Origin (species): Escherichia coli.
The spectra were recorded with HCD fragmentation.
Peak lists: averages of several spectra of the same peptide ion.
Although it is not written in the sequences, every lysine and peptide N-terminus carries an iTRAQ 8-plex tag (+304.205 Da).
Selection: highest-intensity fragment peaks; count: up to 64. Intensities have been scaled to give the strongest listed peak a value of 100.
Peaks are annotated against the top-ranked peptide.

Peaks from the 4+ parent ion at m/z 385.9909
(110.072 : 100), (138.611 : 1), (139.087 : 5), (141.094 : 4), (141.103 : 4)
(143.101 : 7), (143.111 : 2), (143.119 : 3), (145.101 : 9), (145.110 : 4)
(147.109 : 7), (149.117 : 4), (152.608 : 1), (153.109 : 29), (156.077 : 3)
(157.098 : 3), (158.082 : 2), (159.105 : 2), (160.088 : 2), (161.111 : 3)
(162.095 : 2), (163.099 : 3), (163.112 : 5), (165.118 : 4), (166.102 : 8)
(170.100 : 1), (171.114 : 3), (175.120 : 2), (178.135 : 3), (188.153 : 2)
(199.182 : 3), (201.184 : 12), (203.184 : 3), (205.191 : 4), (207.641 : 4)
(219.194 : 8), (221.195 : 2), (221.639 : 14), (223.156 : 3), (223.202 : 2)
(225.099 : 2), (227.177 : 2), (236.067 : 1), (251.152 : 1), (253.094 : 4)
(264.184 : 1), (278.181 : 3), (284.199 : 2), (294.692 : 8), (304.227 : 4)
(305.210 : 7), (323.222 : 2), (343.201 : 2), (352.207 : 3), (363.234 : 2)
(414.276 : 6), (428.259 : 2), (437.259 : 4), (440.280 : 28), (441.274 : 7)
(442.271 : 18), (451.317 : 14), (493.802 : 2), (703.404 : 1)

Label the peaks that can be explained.
y1: 451.32
y2^2: 294.69
y3: 703.40
y3^2: 352.21
y5^2: 437.26
y6^2: 493.80
b1: 442.27
b1^2: 221.64
b2^2: 278.18
b4^2: 363.23
y3-18^2: 343.20
a1: 414.28
LG-28 internal: 143.12
LG internal: 171.11
IL-28 internal: 199.18
DH-28 internal: 225.10
IL internal: 227.18
DH internal: 253.09
ILG internal: 284.20
imm. H: 110.07
cleaved tag: 305.21

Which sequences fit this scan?
HILGLDHK
Confidence in the match: confident
Could also be: none found

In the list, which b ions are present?
b1, b2 and b4.

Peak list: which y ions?
y1, y2, y3, y5 and y6.